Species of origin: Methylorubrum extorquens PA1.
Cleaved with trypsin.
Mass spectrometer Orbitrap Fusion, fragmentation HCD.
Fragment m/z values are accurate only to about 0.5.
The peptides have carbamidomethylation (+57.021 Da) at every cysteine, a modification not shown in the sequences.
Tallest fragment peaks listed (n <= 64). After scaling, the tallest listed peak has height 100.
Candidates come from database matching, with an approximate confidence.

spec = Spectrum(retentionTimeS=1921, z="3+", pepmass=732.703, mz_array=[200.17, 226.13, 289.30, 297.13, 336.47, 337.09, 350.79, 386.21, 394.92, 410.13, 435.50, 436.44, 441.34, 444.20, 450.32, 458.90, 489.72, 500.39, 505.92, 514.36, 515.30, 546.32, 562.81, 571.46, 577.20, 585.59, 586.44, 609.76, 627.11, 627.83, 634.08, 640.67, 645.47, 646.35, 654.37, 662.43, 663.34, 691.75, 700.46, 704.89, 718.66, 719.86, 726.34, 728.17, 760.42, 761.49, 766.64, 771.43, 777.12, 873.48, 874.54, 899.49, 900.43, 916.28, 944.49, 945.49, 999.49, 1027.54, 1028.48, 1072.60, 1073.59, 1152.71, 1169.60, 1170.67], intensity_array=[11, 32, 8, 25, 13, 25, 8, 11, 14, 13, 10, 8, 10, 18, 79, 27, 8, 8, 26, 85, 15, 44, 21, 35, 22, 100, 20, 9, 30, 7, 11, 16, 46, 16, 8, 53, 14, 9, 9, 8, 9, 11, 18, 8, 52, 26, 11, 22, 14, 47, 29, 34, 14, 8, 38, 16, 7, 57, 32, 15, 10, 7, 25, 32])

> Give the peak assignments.
289.30 y2, 546.32 y5, 645.47 y6, 760.42 y7, 873.48 y8, 944.49 y9, 1072.60 y10, 1169.60 y11, 585.59 y11^2, 200.17 b3, 337.09 b4, 700.46 b7, 350.79 b7^2, 771.43 b8, 386.21 b8^2, 899.49 b9, 450.32 b9^2, 1027.54 b10, 514.36 b10^2, 562.81 b11^2, 627.11 b12^2, 662.43 b13^2, 1152.71 y11-17, 646.35 y6 13C, 761.49 y7 13C, 874.54 y8 13C, 900.43 b9 13C, 945.49 y9 13C, 1028.48 b10 13C, 1073.59 y10 13C

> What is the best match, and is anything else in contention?
GAAHPHEAQQPQALDVGSLNR (prob. 99%)

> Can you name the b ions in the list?
b3, b4, b7, b8, b9, b10, b11, b12 and b13.

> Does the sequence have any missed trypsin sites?
Missed cleavages: none.